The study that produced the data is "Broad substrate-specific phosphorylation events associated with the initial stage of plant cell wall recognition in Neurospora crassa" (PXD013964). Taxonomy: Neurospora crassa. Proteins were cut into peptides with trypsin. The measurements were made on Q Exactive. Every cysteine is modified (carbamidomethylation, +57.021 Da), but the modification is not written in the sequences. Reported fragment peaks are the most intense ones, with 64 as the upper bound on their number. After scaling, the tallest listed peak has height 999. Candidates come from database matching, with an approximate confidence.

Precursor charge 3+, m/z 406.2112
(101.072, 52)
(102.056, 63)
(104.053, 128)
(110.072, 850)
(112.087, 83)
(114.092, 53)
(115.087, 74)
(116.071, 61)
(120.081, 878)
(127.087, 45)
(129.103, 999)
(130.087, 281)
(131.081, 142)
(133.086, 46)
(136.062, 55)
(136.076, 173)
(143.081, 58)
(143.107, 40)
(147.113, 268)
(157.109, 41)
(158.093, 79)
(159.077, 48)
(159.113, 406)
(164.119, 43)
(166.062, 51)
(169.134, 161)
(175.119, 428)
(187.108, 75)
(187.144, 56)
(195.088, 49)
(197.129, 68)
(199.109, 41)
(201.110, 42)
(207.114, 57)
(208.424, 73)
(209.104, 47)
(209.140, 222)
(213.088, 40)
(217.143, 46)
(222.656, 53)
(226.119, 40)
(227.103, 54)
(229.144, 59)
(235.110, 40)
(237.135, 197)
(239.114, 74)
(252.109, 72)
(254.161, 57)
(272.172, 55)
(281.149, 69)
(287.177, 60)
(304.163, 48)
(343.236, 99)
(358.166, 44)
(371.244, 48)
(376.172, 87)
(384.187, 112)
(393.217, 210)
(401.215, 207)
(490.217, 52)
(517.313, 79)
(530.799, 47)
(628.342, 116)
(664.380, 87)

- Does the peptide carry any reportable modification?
  None to report.

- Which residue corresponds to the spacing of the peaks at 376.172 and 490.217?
  The residue mass of asparagine (N) is 114.043, which matches the gap of 114.045.

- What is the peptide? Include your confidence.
  1) THHNVGGLPER 99%

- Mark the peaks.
  110.07,imm H
175.12,y1
401.22,y3
628.34,y6
384.19,y3-NH3
376.17,b3
112.09,imm R-NH3
158.09,y1-NH3
239.11,b2
102.06,imm E
490.22,b4
304.16,y2
358.17,b3-H2O
201.11,y3++
157.11,y1-H2O

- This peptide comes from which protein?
  GMP synthase [glutamine-hydrolyzing] (gua-3, Q7S4T9), residues 371 to 381.